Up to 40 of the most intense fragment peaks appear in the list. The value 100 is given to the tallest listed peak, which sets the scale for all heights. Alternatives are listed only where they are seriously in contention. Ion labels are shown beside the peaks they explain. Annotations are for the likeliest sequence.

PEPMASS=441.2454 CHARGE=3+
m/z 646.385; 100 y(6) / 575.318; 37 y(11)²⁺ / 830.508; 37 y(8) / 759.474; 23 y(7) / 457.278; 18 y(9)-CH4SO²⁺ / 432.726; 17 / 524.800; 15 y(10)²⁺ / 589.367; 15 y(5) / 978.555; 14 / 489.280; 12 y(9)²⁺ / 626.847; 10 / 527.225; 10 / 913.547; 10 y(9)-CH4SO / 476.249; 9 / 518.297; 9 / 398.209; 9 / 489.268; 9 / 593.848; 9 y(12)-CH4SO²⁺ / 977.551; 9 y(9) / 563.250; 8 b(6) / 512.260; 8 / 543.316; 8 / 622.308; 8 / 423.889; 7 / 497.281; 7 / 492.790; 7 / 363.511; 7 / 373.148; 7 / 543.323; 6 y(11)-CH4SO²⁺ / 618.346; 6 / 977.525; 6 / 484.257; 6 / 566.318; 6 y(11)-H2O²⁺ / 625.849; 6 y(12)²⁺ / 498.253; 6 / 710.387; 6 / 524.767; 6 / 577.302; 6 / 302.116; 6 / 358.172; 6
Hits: {"ATTAM[Oxidation]AIGSNIKK": "99%"}
Calculated mass: 1320.7071 Da; Error: +5.5 ppm; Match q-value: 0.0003; Source protein: Crotonobetainyl-CoA reductase (NEF87_003131, A0ABY6HW85); Organism: Candidatus Lokiarchaeum; Neutral mass: 1320.714 Da

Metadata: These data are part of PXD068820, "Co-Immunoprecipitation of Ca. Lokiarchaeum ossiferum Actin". Material from Candidatus Lokiarchaeum ossiferum was analysed. Experimental condition: material: formaldehyde-crosslinked cell lysate; treatment: anti-Lokiactin antibody pull-down; extract: immunoprecipitation, on-bead digest. Proteins were subjected to digestion with trypsin. Tandem mass spectra were obtained on timsTOF HT.